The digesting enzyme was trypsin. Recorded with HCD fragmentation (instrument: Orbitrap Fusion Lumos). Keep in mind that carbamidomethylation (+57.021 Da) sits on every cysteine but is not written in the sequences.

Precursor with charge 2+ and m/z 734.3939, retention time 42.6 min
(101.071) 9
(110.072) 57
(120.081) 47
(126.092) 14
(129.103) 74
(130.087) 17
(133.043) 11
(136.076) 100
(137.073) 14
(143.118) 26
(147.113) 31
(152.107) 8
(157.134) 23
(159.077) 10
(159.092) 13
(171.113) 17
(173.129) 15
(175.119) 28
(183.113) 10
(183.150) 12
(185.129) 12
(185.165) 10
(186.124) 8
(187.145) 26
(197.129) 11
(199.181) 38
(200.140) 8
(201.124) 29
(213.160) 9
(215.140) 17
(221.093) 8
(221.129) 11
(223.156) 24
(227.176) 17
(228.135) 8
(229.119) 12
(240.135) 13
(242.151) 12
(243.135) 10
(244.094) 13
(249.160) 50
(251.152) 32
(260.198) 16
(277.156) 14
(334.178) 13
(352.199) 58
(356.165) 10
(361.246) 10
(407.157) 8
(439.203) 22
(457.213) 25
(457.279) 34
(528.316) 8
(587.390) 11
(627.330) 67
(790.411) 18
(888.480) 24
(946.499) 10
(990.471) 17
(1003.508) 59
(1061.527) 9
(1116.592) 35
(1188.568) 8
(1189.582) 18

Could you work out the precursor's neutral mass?
Computed: 1466.773 Da. Method: (m/z − 1.00728) × 2.

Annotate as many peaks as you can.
[(627.330, "y(11)++"), (1003.508, "y(9)+"), (352.199, "b(3)+"), (110.072, "Imm-H"), (1116.592, "y(10)+"), (457.279, "y(4)-NH3+"), (175.119, "y(1)+"), (187.145, "a(2)+"), (888.480, "y(8)+"), (215.140, "b(2)+"), (197.129, "b(2)-H2O+"), (587.390, "y(5)+")]

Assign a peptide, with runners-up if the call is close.
TIHIDGEDIIVSR
Chance of being right: 0.99

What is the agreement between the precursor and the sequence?
The error is +0.2 ppm relative to the theoretical m/z of 734.3937.

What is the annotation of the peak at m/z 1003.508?
You are looking at y(9)+ at m/z 1003.508, which corresponds to the last 9 residues (DGEDIIVSR), charge 1+.